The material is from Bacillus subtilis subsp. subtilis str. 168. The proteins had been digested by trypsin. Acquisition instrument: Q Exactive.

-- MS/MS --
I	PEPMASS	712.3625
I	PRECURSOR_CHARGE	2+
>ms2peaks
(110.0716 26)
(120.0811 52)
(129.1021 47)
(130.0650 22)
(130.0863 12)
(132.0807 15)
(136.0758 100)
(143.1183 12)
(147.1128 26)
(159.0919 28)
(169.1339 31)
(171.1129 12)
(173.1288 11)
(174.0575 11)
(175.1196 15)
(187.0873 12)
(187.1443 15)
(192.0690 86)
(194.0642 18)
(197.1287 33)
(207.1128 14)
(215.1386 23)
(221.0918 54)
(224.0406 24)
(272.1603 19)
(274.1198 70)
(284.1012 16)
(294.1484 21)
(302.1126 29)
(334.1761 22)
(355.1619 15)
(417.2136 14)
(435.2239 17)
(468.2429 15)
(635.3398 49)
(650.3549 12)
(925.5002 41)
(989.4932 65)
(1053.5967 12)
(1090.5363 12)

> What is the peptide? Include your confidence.
YGLTPEQIIDM(ox)K (prob. 99%)

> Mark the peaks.
136.0758: Imm-Y, 989.4932: y8, 221.0918: b2, 635.3398: y5, 129.1021: y1-H2O, 925.5002: y8-CH4SO, 147.1128: y1, 334.1761: b3, 294.1484: y2, 272.1603: internal-GLT, 435.2239: b4, 468.2429: internal-PEQI, 355.1619: internal-PEQ, 417.2136: b4-H2O, 1090.5363: y9, 130.0863: y1-NH3

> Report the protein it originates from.
DNA polymerase I (polA, O34996), residues 171 to 182.